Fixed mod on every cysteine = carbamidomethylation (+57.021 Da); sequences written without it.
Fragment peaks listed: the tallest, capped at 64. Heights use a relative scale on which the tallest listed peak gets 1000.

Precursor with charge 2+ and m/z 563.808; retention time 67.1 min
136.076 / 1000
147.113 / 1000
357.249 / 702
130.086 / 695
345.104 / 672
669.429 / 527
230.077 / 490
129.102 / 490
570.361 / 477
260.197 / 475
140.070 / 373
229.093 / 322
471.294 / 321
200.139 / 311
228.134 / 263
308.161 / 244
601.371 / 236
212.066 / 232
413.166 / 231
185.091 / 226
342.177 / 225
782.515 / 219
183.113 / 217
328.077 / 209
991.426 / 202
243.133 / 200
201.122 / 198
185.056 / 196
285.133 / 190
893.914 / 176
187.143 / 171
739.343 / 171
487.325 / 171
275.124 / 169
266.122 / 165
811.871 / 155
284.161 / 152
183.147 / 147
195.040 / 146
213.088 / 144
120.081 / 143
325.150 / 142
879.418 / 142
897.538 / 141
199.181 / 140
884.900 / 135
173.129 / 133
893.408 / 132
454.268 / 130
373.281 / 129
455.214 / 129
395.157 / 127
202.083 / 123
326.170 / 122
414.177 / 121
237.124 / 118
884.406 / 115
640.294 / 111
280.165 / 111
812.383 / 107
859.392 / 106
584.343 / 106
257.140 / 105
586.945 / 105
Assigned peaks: 147.113 (y1), 260.197 (y2), 357.249 (y3), 471.294 (y4), 570.361 (y5), 669.429 (y6), 782.515 (y7), 897.538 (y8), 230.077 (b2), 345.104 (b3), 129.102 (y1-H2O), 130.086 (y1-NH3), 454.268 (y4-NH3), 212.066 (b2-H2O), 328.077 (b3-NH3), 202.083 (a2)
Call: DNDLVVNPIK
Match probability: 99%
Chemical formula: C49H83N13O17; Theoretical neutral mass: 1125.6030 Da; Matched intensity: 43%; Bonds covered: 8 of 9

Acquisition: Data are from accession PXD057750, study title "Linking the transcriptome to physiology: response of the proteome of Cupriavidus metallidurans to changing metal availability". Taxon: Cupriavidus metallidurans CH34. The sample: medium: Tris-buffered mineral salt medium with sodium gluconate. Protein digestion was performed with trypsin. The fragmentation method was HCD, and the measurements were made on Orbitrap Exploris 480.